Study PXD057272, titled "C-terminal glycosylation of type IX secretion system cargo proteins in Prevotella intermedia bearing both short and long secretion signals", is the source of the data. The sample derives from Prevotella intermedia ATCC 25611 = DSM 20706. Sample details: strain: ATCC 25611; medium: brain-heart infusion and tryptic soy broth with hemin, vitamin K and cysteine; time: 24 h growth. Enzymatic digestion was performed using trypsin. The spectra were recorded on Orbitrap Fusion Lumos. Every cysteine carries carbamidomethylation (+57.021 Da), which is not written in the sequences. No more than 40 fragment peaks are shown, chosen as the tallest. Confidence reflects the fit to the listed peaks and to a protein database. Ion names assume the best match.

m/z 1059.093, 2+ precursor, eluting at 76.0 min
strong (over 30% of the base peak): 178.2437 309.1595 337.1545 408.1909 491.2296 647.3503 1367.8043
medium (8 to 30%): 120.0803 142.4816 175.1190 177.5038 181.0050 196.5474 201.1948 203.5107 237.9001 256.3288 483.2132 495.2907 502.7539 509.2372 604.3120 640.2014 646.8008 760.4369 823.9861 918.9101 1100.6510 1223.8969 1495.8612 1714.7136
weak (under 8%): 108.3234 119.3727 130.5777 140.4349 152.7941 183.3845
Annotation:
120.0803,immonium F
175.1190,y1
309.1595,a2
337.1545,b2
408.1909,b3
491.2296,b4-H2O
495.2907,PGINI internal
509.2372,b4
604.3120,b5-H2O
647.3503,y5
760.4369,y6
1100.6510,y9
1367.8043,y12
1495.8612,y13
Candidate peptides: {"(+26.02)-YFATLQPGINIIIPFIDR": "strong, 85%"}
PTMs: an acetaldehyde adduct on the N-terminus
Matched intensity: 65%
Cleavages seen: 9 of 17
Measured neutral mass: 2116.171 Da
Order not fixed by the main ion series: Y1-F2, P7-I9, N10-I12, P14-D17